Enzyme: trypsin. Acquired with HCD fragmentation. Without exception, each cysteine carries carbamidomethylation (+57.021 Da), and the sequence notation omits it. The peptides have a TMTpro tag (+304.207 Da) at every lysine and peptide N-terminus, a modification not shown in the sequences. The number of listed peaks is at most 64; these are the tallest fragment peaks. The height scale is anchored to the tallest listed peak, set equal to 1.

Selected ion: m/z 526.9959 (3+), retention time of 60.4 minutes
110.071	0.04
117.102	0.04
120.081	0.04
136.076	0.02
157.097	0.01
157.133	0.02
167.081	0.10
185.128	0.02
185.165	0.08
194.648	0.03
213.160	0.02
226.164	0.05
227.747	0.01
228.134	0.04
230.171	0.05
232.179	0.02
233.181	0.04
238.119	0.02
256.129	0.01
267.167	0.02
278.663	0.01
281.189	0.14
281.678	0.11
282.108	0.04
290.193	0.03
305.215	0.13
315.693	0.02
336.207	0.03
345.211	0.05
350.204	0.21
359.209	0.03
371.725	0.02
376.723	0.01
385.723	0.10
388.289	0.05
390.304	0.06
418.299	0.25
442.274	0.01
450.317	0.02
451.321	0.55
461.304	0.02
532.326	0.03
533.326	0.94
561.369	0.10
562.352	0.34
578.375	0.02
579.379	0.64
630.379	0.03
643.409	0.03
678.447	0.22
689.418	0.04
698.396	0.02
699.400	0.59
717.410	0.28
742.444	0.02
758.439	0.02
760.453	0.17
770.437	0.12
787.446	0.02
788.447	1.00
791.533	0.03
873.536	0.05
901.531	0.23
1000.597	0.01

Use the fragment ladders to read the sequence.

Precursor m/z = 526.9959, charge = 3+, neutral mass = 1577.966 Da.

Reading the y ions from the C-terminus, with water plus a proton (19.018) as the start:
y1 451.321: +432.303 = K(+304.21)
y2 579.379: +128.058 = Q
y3 678.447: +99.068 = V
y4 791.533: +113.086 = L/I
Taking the last y ion from MH+ leaves 787.44 = a gap of unknown composition

The b series is read from the N-terminus and starts from a proton (1.007):
b1 418.299: +417.292 = L/I with the terminal +304.21
b2 533.326: +115.027 = D
b3 630.379: +97.053 = P
b4 717.410: +87.031 = S
b5 788.447: +71.037 = A
b6 901.531: +113.084 = L/I
b7 1000.597: +99.066 = V
(MH+ - H2O) less the final b ion: 560.37 = a mass that would fit K(+304.21) + Q

The matched sequence, IDPSALVQK, has a theoretical mass of 1577.964 Da. The steps do not tell L from I, so the letters chosen there are not shown by the ladders.

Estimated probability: 99%
Fragment assignments: y1 at 451.32, y1 2+ at 226.16, y2 at 579.38, y2 2+ at 290.19, y3 at 678.45, y4 at 791.53, b1 at 418.30, b2 at 533.33, b3 at 630.38, b4 at 717.41, b5 at 788.45, b6 at 901.53, b7 at 1000.60, y2-H2O at 561.37, y2-NH3 at 562.35, y2-NH3 2+ at 281.68, b4-H2O at 699.40, b5-H2O at 770.44, a1 at 390.30, a4 at 689.42, a5 at 760.45, a6 at 873.54, int(AL-CO) at 157.13, int(AL) at 185.13, int(LV-CO) at 185.17, int(LV) at 213.16, int(VQ) at 228.13, int(PSA-H2O) at 238.12, int(PSA) at 256.13, intact tag at 305.22